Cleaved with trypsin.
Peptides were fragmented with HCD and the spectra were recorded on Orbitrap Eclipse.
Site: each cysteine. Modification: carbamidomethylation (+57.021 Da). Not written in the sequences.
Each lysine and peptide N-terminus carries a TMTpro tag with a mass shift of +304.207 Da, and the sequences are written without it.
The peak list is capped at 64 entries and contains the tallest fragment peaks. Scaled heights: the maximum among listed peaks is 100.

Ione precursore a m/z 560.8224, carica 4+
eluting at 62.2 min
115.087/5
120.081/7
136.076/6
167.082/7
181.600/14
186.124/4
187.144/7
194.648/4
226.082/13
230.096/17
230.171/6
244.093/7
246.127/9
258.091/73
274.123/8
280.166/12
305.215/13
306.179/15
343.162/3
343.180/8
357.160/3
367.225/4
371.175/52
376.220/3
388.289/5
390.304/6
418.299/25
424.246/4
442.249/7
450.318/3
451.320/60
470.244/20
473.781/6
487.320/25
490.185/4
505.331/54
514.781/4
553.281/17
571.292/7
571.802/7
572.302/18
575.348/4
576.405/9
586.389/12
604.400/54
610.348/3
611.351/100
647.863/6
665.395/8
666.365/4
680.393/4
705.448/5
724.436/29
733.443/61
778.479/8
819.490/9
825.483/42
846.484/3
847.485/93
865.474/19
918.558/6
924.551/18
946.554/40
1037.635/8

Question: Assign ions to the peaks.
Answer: 451.32 y1 +K, 611.35 y2 +C, 306.18 y2++, 724.44 y3 +L, 825.48 y4 +T, 924.55 y5 +V, 1037.64 y6 +I, 647.86 y8++ +PC, 418.30 b1 +L, 505.33 b2 +S, 604.40 b3 +V, 733.44 b4 +E, 847.49 b5 +N, 946.55 b6 +V, 487.32 b2-H2O, 586.39 b3-H2O, 390.30 a1, 576.41 a3, 705.45 a4, 819.49 a5, 918.56 a6, 226.08 int EN-H2O, 230.10 int PC-CO, 244.09 int EN, 246.13 int CI-CO, 258.09 int PC, 274.12 int CI, 343.16 int VEN, 357.16 int VPC, 371.18 int PCI, 470.24 int VPCI, 571.29 int PCIVT, 305.22 intact tag

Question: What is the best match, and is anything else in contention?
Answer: LSVENVPCIVTLCK (confidence 99%)

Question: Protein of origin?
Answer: Exosome complex exonuclease RRP42 (Exosc7, Q9D0M0), residues 192 to 205.

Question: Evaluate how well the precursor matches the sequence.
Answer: The m/z should be 560.8214 in theory, so the error is +1.8 ppm.